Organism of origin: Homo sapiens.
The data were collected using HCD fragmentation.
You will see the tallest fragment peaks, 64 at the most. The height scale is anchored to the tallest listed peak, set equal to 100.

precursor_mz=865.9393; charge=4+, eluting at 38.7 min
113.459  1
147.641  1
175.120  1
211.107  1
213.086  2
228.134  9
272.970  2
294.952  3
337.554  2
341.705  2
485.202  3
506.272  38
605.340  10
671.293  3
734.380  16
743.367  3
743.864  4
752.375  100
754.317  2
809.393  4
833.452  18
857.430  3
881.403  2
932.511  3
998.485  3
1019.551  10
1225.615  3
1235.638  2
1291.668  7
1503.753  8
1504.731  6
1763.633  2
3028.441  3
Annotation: 175.120 y1, 506.272 y4, 605.340 y5, 734.380 y6, 833.452 y7, 932.511 y8, 1019.551 y9, 1291.668 y12, 1503.753 y14, 752.375 y14^2+, 809.393 y15^2+, 743.367 y14-H2O^2+, 743.864 y14-NH3^2+, 857.430 b15-NH3^2+, 213.086 internal-DP, 228.134 internal-QV, 485.202 internal-PDGSQ
Candidate peptides:
1. (+43.01)-AQVDPKKTIQMGSFRINPDGSQSVVEVPYAR: 90%
PTMs: carbamylation on the N-terminus | Chemical formula: C150H242N44O48S | Calculated monoisotopic mass: 3459.7569 Da | Share of listed intensity explained: 86% | Bonds covered: 10 of 30 | Source protein: Protein canopy homolog 2 (CNPY2, Q9Y2B0) | Organism: Homo sapiens | Neutral mass: 3459.728 Da